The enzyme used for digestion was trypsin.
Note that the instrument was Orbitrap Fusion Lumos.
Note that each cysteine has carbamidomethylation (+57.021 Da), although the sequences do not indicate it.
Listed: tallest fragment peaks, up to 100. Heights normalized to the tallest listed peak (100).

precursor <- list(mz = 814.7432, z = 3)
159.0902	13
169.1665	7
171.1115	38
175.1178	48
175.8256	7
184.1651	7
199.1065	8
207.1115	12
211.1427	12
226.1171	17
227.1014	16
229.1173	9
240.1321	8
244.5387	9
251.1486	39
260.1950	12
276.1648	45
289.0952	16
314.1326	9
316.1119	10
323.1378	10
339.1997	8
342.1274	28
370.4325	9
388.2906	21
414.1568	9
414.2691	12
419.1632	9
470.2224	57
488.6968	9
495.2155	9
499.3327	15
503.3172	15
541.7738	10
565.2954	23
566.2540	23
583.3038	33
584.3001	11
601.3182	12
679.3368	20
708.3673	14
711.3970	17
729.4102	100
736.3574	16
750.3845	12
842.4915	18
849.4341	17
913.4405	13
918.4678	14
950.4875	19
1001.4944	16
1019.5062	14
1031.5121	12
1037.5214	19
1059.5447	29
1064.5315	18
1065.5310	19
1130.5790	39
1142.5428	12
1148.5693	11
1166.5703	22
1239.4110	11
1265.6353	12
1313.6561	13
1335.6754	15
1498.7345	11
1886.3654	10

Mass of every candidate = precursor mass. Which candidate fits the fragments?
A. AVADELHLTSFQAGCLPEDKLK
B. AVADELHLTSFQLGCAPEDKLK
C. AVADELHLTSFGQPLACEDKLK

Option A, AVADELHLTSFQAGCLPEDKLK.

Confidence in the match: 99%
Matched peaks:
m/z 171.1115: b2
m/z 260.1950: y2
m/z 289.0952: internal-AGC
m/z 316.1119: internal-ADE
m/z 342.1274: internal-PED
m/z 388.2906: y3
m/z 470.2224: internal-PEDK
m/z 495.2155: internal-DELH
m/z 503.3172: y4
m/z 583.3038: internal-PEDKL
m/z 708.3673: a7
m/z 711.3970: y6-H2O
m/z 729.4102: y6
m/z 736.3574: b7
m/z 842.4915: y7
m/z 849.4341: b8
m/z 950.4875: b9
m/z 1019.5062: b10-H2O
m/z 1037.5214: b10
m/z 1059.5447: y9
m/z 1130.5790: y10
m/z 1148.5693: b21++
m/z 1166.5703: b11-H2O